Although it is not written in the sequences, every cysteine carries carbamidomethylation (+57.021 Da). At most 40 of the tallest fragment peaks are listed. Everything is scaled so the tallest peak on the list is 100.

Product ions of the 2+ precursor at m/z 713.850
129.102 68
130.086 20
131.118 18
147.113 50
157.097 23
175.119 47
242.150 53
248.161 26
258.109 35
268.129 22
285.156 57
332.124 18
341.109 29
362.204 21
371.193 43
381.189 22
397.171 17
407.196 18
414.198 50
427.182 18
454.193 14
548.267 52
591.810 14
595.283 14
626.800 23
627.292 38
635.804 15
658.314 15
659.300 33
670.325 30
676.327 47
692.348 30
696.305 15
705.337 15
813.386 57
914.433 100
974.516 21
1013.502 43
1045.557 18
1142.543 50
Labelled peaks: y1 +K (147.11), y2 +T (248.16), y3 +N (362.20), y5 +GE (548.27), y6 +Q (676.33), y7 +H (813.39), y7++ (407.20), y8 +T (914.43), y9 +V (1013.50), y10 +E (1142.54), y11++ +Q (635.80), b1 +[Carbamyl]-L (157.10), b2 +Q (285.16), b3 +E (414.20), y1-NH3 (130.09), y6-H2O (658.31), y6-NH3 (659.30), y11-H2O++ (626.80), y11-NH3++ (627.29), b2-NH3 (268.13), b3-NH3 (397.17), a1 (129.10), precursor-NH3++ (705.34), internal QE (258.11)
First choice: [Carbamyl]-LQEVTHQGENTK 0.99
Modified residues: carbamylation on the N-terminus; Formula: C58H95N19O23; Calculated mass: 1425.6848 Da; Share of listed intensity explained: 69%; Bond coverage: 10 of 11; Precursor neutral mass: 1425.685 Da

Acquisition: Species of origin: Homo sapiens. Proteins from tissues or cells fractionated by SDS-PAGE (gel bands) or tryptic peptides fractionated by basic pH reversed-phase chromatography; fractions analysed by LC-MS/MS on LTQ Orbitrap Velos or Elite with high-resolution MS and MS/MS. The sample: clinical group: histologically normal; time: adult; material: CD4+ T cells; extract: basic reversed-phase peptide fractionation; method: basic reversed-phase fractionation, LTQ Orbitrap Elite; fraction: 12. Proteins were proteolysed with trypsin. The peptide ions were fragmented by HCD.